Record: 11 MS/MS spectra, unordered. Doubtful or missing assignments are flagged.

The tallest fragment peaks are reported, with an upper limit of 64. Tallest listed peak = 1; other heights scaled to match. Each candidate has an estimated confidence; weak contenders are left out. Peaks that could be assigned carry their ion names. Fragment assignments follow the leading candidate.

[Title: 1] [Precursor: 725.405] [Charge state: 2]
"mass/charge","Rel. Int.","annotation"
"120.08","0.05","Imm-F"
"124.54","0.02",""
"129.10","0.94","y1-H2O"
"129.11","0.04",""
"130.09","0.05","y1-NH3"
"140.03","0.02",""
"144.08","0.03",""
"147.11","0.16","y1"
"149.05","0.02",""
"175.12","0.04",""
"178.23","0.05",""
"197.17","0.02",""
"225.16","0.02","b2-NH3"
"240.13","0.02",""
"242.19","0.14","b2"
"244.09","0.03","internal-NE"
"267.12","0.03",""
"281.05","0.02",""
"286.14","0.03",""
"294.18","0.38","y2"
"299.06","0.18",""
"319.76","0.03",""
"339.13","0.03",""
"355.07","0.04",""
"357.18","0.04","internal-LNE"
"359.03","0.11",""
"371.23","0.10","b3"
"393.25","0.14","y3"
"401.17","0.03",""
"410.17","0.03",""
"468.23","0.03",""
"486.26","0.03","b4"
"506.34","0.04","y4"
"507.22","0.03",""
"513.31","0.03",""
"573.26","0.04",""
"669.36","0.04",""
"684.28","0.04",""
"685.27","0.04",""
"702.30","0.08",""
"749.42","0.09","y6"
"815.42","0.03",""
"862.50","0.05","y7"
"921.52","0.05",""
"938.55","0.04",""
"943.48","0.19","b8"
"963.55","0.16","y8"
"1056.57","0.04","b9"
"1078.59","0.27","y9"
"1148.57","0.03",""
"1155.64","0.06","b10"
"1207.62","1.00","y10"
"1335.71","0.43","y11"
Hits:
1. LKEDTLNEIVFK isolated at M+1, confident, 99%
Intensity explained: 78%
From protein: HEAT repeat-containing protein 1 (LOC113501109, A0A7E5WB88)
Order taken from the database: N7-E8

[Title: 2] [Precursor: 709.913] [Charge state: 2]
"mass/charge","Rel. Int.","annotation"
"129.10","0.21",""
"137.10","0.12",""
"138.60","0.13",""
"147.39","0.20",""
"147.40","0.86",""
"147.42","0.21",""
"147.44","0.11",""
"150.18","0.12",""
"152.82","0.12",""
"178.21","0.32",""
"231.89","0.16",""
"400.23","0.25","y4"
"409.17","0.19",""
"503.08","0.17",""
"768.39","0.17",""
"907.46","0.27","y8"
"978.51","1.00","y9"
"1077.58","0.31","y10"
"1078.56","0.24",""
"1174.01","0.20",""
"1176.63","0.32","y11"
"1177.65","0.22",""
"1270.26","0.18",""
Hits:
1. KLVVADTYKPAGR isolated at M+1, probable, 90%
Intensity explained: 35%
From protein: Fatty acid synthase (LOC113498344, A0A7E5W0P0)
Order taken from the database: K1-L2, D6-K9, P10-R13

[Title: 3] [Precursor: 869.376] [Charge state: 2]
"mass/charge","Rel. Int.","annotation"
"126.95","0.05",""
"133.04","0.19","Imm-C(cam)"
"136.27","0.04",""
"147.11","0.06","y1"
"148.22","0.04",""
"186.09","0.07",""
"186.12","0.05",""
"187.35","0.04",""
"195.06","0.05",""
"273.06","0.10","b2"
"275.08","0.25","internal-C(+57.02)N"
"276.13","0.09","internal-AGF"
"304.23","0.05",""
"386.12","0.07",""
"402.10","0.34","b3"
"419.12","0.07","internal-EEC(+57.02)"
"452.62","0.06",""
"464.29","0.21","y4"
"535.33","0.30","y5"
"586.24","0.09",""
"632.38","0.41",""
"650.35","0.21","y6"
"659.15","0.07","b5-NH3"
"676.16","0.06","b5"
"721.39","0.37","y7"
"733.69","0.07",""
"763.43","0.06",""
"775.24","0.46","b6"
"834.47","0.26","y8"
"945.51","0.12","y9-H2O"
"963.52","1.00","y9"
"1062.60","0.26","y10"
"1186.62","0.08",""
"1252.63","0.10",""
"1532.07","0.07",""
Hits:
1. C(+39.99)EEC(+57.02)NVELADAGFIK, likely, 75%
2. anything else, unlikely, 25%

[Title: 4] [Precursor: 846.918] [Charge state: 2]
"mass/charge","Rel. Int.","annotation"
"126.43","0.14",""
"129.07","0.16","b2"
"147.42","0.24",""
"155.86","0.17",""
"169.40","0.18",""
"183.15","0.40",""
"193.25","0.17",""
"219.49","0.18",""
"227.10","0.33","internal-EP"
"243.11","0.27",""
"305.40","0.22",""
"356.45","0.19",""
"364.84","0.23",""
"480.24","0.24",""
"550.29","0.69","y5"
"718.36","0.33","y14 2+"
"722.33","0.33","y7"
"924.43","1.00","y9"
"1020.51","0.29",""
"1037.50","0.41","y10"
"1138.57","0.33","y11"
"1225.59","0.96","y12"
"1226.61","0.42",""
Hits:
1. GAEPLSTLTTGN(+0.98)SQTSK, probable, 95%
Intensity explained: 58%
From protein: Nuclear pore complex protein Nup153 (LOC113506133, A0A7E5WVF1)
Order taken from the database: G1-A2, P4-L5, G11-N12, S13-K17

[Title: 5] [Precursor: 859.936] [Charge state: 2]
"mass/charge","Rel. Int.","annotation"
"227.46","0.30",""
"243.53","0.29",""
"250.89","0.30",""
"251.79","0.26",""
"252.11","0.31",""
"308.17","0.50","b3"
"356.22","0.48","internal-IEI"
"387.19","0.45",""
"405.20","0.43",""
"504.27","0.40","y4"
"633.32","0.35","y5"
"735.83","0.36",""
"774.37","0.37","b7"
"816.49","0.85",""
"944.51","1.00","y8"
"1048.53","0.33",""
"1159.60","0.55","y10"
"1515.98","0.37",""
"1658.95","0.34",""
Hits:
1. GLHNHSQPTIEISER isolated at M+1, probable, 90%
Intensity explained: 44%
Order taken from the database: G1-H3, N4-H5, S6-Q7, P8-I10, I12-R15

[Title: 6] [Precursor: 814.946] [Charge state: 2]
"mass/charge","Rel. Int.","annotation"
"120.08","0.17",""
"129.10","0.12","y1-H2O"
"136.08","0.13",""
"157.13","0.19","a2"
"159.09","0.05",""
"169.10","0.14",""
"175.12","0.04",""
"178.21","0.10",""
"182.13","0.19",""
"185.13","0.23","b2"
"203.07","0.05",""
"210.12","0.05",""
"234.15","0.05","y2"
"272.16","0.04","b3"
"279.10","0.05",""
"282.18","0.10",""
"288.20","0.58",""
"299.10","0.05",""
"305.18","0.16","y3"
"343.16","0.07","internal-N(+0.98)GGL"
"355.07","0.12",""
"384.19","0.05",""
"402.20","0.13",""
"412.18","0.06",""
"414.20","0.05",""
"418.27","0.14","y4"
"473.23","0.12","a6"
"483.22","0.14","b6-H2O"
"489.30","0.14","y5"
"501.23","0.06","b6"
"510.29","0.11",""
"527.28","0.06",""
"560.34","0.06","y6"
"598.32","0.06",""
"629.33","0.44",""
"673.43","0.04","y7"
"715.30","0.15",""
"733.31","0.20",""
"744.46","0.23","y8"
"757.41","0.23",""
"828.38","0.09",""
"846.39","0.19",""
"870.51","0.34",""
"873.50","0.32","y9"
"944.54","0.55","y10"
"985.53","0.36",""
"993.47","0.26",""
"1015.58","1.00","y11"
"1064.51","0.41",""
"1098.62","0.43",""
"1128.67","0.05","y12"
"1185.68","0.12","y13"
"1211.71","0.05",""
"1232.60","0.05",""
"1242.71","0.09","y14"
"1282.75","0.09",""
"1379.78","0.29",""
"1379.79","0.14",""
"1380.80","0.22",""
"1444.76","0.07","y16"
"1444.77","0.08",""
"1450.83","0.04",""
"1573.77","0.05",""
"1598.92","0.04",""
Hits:
1. LASN(+0.98)GGLAAEALAALASK, probable, 90%
Intensity explained: 38%
Order taken from the database: L1-A2, S17-K18

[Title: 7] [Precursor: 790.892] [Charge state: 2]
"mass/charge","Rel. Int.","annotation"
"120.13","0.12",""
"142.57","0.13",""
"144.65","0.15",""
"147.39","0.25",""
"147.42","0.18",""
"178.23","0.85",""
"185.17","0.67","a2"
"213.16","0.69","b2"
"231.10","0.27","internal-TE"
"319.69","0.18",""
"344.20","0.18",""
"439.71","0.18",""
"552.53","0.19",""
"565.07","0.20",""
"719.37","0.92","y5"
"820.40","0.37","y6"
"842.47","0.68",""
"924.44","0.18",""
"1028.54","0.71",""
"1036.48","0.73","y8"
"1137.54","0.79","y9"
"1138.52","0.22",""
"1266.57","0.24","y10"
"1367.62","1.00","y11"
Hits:
1. VLTETSETPHFYR isolated at M+1, confident, 99%
Intensity explained: 56%
Order taken from the database: V1-L2, S6-E7, P9-R13

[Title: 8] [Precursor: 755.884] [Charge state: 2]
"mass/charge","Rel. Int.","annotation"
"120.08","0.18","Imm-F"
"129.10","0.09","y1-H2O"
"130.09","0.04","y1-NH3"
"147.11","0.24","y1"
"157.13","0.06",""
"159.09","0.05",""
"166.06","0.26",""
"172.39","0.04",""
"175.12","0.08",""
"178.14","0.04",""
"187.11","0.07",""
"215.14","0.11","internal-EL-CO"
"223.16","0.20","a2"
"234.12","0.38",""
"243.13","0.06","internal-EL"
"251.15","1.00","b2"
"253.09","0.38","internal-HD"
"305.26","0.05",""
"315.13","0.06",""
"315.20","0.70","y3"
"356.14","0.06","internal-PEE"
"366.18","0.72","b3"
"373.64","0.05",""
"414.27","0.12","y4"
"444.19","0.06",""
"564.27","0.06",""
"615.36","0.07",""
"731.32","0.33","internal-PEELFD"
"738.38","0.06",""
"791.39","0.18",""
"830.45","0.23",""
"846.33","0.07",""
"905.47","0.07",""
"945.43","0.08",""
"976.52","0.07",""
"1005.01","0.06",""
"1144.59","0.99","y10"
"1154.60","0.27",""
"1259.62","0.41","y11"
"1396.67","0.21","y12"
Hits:
1. LHDPEELFDVPAK isolated at M+1, confident, 99%
Intensity explained: 71%
From protein: ABC-type xenobiotic transporter (LOC113497169, A0A7E5VW85)
Order taken from the database: P4-D9, P11-A12

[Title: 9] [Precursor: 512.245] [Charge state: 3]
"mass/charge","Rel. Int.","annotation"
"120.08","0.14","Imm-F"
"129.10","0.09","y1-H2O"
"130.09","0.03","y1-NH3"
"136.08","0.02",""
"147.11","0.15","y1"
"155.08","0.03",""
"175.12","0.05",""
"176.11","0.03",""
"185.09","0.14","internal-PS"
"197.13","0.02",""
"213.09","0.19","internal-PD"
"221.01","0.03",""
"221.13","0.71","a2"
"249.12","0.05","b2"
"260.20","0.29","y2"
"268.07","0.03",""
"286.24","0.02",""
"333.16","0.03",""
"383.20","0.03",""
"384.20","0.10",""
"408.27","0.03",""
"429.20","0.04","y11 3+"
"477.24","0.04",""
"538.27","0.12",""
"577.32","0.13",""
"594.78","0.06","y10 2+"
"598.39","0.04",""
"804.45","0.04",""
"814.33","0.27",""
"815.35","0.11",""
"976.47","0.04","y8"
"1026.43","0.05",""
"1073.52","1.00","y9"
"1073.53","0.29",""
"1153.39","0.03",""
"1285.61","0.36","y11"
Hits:
1. TFPDPSNDREDIK isolated at M+1, confident, 99%
Intensity explained: 68%
Order taken from the database: T1-F2, S6-D11

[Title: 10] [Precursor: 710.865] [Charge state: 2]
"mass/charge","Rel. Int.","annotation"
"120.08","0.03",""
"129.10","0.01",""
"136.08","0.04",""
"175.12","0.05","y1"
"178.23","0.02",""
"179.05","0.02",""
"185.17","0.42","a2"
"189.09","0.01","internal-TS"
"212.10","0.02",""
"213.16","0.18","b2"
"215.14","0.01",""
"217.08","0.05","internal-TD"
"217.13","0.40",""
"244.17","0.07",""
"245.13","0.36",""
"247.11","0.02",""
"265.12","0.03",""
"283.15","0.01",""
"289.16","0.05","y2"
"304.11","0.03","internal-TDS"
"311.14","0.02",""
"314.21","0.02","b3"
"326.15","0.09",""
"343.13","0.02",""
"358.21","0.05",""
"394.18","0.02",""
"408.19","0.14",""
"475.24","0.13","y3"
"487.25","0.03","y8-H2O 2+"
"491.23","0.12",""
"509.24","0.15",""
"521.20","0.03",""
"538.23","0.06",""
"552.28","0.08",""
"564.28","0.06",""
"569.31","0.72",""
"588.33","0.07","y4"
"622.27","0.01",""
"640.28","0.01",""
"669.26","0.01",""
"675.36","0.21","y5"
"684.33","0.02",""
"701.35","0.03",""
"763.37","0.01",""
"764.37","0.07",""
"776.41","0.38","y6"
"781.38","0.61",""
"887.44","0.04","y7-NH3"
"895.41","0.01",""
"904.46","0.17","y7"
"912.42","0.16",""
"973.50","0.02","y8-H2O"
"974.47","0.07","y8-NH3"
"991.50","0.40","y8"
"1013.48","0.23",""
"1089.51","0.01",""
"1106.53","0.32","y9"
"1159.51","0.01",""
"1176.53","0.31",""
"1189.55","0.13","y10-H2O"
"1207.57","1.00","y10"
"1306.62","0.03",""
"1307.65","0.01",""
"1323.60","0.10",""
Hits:
1. LVTDSQTSLWNR isolated at M+1, confident, 99%
Intensity explained: 47%
From protein: Focal adhesion kinase 1 isoform X1 (LOC113494203, A0A7E5VIU2)
Order taken from the database: L1-V2

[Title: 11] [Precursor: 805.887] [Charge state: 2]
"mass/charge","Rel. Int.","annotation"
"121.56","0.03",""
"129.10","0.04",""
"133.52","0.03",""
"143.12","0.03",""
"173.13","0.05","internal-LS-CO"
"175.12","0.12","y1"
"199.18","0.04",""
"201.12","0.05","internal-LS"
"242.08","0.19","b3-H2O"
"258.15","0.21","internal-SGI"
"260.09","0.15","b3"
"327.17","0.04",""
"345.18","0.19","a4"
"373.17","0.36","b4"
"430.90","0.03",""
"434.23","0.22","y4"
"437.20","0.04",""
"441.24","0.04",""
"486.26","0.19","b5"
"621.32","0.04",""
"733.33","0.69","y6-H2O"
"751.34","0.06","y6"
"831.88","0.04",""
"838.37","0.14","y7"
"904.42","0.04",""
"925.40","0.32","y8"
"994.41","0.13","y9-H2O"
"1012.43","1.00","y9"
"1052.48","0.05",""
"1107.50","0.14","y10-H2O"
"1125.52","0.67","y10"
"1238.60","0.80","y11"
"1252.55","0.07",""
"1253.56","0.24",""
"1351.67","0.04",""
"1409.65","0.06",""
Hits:
1. DSGILLSSSW(+15.99)DSTAR, likely, 75%
2. anything else, unlikely, 25%

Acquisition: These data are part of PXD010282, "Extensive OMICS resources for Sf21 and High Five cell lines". The study's record names Spodoptera frugiperda and Trichoplusia ni. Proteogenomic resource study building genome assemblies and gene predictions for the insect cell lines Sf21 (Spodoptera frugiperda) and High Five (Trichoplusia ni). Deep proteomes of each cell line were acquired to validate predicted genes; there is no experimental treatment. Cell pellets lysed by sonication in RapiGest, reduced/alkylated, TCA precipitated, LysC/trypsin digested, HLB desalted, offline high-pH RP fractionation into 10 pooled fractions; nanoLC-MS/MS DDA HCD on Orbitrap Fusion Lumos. The protein sample was treated with trypsin for digestion. Charge deconvolution was applied to those fragments whose charge was readable.